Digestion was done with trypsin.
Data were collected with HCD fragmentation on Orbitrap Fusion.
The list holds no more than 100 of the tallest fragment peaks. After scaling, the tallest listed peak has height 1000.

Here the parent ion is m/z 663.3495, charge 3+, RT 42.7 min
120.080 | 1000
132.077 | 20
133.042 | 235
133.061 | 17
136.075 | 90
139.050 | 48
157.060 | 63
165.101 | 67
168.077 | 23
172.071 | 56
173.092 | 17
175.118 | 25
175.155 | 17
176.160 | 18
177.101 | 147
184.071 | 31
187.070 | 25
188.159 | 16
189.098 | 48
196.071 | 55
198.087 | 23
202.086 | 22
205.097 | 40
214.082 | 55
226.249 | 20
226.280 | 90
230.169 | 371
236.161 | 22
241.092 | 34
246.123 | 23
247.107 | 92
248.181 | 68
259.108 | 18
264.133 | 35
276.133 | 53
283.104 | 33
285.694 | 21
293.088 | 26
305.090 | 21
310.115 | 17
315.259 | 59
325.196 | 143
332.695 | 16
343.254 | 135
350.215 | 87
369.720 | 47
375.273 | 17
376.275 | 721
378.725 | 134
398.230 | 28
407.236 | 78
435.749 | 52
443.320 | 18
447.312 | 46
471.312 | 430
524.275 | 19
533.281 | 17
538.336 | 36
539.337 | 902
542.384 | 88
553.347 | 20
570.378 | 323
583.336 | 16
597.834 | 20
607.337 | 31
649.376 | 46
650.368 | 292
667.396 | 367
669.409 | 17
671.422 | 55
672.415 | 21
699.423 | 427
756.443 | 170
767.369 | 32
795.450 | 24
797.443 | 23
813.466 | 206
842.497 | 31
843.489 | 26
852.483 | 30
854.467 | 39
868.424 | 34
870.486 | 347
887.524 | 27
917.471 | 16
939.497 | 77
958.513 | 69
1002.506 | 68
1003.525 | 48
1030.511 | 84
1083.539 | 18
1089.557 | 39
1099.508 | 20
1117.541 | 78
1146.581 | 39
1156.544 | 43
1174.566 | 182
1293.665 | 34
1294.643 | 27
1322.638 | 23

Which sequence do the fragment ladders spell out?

With m/z 663.3495 and charge 3+, the precursor has a neutral mass of 1987.027 Da.

y series | from C-terminus | start H2O + H+ (19.018):
y1 376.275: +357.257 = K(+229.16)
y2 539.337: +163.062 = Y
y3 667.396: +128.059 = Q
y ion 958.513: +291.117 = a gap consistent with Q + Y
Remaining mass between the last y ion and MH+: 1029.52 = an unassigned stretch

b series | from N-terminus | start H+ (1.007):
b1 343.254: +342.247 = L/I with the terminal +229.16
b2 471.312: +128.058 = Q
b3 570.378: +99.066 = V
b4 699.423: +129.045 = E
b5 756.443: +57.020 = G
b6 813.466: +57.023 = G
b7 870.486: +57.020 = G
b8 1030.511: +160.025 = C(+57.02)
b9 1117.541: +87.030 = S
b10 1174.566: +57.025 = G

Between the cleavages of b 1174.566 and y 667.396, by the precursor mass: 147.08 = F

The assignment is (tmt)-LQVEGGGC(cam)SGFQYK(tmt), and calculation gives its mass as 1987.024 Da. The steps do not tell L from I, so the letters chosen there are not shown by the ladders.

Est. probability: 0.99
Annotated peaks: 120.080 is immonium F | 133.042 is immonium C(cam) | 136.075 is immonium Y | 172.071 is int GGG | 177.101 is int GF-CO | 187.070 is int EG | 205.097 is int GF | 230.169 is whole tag | 276.133 is int FQ | 305.090 is int GC(cam)S | 315.259 is a1+ | 343.254 is b1+ | 376.275 is y1+ | 443.320 is a2+ | 471.312 is b2+ | 539.337 is y2+ | 542.384 is a3+ | 553.347 is b3-NH3+ | 570.378 is b3+ | 650.368 is y3-NH3+ | 667.396 is y3+ | 671.422 is a4+ | 699.423 is b4+ | 756.443 is b5+ | 795.450 is b6-H2O+ | 797.443 is y4-NH3+ | 813.466 is b6+ | 852.483 is b7-H2O+ | 854.467 is y5-NH3+ | 870.486 is b7+ | 958.513 is y6+ | 1030.511 is b8+ | 1089.557 is a9+ | 1117.541 is b9+ | 1146.581 is a10+ | 1174.566 is b10+